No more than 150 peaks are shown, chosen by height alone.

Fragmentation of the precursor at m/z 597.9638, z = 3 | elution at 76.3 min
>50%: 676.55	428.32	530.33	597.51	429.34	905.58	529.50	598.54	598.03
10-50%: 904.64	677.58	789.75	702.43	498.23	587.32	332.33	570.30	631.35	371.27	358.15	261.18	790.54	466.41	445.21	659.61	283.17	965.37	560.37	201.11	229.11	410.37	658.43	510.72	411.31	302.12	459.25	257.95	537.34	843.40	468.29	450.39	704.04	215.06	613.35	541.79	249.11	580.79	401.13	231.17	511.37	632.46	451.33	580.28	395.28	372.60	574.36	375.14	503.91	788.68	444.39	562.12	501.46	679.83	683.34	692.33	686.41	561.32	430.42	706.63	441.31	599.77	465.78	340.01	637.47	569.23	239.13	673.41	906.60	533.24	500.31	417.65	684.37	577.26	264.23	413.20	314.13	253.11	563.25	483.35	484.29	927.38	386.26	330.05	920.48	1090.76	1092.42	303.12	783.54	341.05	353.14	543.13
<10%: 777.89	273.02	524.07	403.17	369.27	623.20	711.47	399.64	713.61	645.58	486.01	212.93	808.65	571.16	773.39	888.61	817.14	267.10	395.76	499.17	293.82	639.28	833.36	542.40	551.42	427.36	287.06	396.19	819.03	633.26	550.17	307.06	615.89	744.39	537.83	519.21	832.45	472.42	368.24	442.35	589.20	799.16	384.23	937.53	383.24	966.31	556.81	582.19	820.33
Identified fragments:
  428.32 y4+
  529.50 y5+ +T
  676.55 y6+ +F
  789.75 y7+ +L
  904.64 y8+ +D
  1090.76 y9+ +W
  332.33 b3+ +SDE
  560.37 b5+ +LD
  631.35 b6+ +A
  702.43 b7+ +A
  613.35 b6-H2O+
  677.58 y6+ isotope
Proposed peptide: SDELDAAWDLFTPALK
Assignment confidence: 0.99
Modifications: none; Theoretical neutral mass: 1790.8727 Da; Explained intensity: 20%; Bonds covered: 9 of 15; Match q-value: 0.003; Residues the ladder does not order: S1-E3, L4-D5, P13-K16

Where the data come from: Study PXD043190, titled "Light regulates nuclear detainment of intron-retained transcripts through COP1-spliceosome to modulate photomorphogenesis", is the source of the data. This one is from Arabidopsis thaliana. Recorded for this sample: genotype: DCS4 overexpression (Flag tag); treatment: immunoprecipitation bait DCS4 (Flag tag). Proteins were cut into peptides with trypsin. Measured on Orbitrap Fusion (HCD). Fragment masses are of low resolution, good to about 0.5 m/z.